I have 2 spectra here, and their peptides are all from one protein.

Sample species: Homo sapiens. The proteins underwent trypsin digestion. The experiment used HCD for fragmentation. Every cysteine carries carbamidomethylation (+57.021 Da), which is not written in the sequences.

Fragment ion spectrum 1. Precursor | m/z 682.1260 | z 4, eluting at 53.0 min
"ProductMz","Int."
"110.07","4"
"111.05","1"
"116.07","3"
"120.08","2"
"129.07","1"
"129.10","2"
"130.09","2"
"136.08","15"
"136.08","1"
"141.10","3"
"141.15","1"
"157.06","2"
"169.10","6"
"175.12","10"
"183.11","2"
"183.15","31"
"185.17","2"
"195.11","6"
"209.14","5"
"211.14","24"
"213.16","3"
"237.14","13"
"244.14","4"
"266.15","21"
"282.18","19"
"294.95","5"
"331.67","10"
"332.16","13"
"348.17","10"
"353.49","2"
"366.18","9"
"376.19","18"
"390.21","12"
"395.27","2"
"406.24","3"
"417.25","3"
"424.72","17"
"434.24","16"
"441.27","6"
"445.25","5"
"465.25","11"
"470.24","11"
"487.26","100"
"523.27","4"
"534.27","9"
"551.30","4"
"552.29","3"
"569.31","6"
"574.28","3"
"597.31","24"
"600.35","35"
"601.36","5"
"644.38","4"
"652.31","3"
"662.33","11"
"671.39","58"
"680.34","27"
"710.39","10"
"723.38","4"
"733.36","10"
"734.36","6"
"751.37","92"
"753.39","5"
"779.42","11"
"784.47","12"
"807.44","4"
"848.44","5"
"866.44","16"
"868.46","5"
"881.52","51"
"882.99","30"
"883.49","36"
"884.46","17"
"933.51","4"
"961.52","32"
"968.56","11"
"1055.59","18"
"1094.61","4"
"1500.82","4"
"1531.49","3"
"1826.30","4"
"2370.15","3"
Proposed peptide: HVEVSQAPLPPAPAYLSSPLALPSQR
Confidence: very strong
Alternative assignments: -
Peak labels:
487.26  y4
751.37  b7
671.39  y6
881.52  y8
883.49  y17^2 M+1
600.35  y5
961.52  b9
183.15  int(PL-CO)
882.99  y17^2
680.34  b6
211.14  int(PL)
597.31  int(PPAPAY)
266.15  int(PPA)
282.18  int(APL)
1055.59  y10
376.19  b7^2
424.72  b8^2
434.24  int(PPAPA)
136.08  Imm-Y
332.16  b6-NH3^2
237.14  b2
784.47  y7
390.21  y3
968.56  y9
662.33  b6-H2O
779.42  b15^2
470.24  y4-NH3
465.25  b4
733.36  b7-H2O
331.67  b6-H2O^2
175.12  y1
348.17  b3-H2O
534.27  b5-H2O
366.18  b3
734.36  b7-NH3
195.11  int(PP)
569.31  b11-H2O^2
441.27  y8^2
169.10  int(AP)
209.14  a2
445.25  int(PAYL)
723.38  a7
244.14  y4^2
110.07  Imm-H
552.29  b5
141.10  int(AP-CO)
395.27  int(PLAL)

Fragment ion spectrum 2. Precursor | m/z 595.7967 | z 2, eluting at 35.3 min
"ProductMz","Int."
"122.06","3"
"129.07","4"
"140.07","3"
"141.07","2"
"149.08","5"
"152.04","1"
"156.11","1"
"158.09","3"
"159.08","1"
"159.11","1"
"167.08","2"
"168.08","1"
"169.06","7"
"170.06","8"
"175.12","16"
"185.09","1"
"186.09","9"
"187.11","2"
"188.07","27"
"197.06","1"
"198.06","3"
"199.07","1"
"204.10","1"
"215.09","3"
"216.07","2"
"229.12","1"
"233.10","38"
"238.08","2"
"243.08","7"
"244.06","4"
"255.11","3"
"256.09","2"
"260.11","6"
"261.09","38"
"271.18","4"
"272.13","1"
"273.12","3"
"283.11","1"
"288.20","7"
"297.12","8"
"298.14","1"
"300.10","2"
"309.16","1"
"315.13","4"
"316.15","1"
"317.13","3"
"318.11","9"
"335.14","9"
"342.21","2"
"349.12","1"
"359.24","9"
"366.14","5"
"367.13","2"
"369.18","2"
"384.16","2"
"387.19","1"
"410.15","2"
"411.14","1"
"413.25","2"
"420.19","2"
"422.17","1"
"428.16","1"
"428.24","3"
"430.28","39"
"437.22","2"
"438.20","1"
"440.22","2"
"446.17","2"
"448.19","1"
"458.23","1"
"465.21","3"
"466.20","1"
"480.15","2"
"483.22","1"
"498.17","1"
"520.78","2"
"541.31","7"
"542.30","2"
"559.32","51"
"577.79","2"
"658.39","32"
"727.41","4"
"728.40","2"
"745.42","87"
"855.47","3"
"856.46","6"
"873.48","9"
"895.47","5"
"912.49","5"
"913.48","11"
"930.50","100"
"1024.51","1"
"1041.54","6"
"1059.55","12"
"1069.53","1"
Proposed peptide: MQ(deam)GQSVEAALR
Confidence: very strong
Alternative assignments: -
Peak labels:
930.50  y9
745.42  y7
559.32  y5
430.28  y4
233.10  a2
261.09  b2
658.39  y6
175.12  y1
1059.55  y10
913.48  y9-NH3
318.11  b3
873.48  y8
186.09  int(GQ)
359.24  y3
288.20  y2
541.31  y5-H2O
243.08  b2-H2O
1041.54  y10-H2O
856.46  y8-NH3
912.49  y9-H2O
315.13  int(Q(deam)GQ)
727.41  y7-H2O
271.18  y2-NH3
244.06  b2-NH3
255.11  int(GQS-H2O)
855.47  y8-H2O
428.24  y8-H2O^2
273.12  int(GQS)
158.09  y1-NH3
728.40  y7-NH3
542.30  y5-NH3
413.25  y4-NH3
342.21  y3-NH3
446.17  b4
300.10  b3-H2O
187.11  int(SV)
272.13  int(EAA)
159.11  int(SV-CO)
428.16  b4-H2O
298.14  int(SVE-H2O)
387.19  int(SVEA)
316.15  int(SVE)
229.12  int(VE)

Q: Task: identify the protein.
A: NF-kappa-B essential modulator (IKBKG, Q9Y6K9).

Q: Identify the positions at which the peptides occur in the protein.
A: MQGQSVEAALR (204-214), HVEVSQAPLPPAPAYLSSPLALPSQR (360-385).

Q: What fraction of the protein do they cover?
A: 37 of 419 amino acid residues (9%).